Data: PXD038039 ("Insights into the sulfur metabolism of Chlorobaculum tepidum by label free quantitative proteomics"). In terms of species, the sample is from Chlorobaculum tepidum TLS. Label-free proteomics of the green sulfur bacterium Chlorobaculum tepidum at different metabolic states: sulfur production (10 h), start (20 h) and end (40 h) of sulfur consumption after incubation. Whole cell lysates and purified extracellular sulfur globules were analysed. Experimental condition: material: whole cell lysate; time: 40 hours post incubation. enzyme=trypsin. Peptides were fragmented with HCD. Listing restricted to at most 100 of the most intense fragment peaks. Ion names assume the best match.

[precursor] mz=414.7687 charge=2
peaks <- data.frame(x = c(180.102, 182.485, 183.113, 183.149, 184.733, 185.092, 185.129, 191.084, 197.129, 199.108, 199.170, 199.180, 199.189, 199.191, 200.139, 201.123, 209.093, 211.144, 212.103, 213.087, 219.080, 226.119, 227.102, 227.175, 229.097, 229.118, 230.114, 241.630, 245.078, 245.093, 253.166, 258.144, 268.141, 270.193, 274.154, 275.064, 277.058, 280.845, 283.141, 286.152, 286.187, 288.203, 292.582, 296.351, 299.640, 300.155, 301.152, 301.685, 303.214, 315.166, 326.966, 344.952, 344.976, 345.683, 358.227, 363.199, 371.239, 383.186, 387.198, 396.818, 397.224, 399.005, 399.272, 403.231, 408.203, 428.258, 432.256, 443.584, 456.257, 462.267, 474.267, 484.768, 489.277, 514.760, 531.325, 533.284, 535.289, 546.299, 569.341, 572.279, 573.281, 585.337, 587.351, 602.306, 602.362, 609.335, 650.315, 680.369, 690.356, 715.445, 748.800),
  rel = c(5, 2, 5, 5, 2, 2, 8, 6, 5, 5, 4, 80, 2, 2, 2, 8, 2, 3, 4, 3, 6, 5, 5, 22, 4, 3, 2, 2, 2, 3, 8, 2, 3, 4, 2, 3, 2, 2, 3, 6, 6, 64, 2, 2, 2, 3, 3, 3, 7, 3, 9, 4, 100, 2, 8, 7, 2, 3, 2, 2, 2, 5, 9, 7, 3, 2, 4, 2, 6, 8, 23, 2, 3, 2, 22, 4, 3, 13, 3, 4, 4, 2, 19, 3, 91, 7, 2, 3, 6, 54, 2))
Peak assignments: 199.180 a2; 227.175 b2; 286.187 y2-NH3; 300.155 internal-LAD; 301.685 y5++; 303.214 y2; 358.227 y6++; 399.272 y3-NH3; 456.257 internal-ADIR; 531.325 y4; 585.337 y5-NH3; 602.362 y5; 715.445 y6
Shortlist: {"ILADIRK": "more likely than not, 80%", "other": "less likely, 20%"}
Neutral mass: 827.523 Da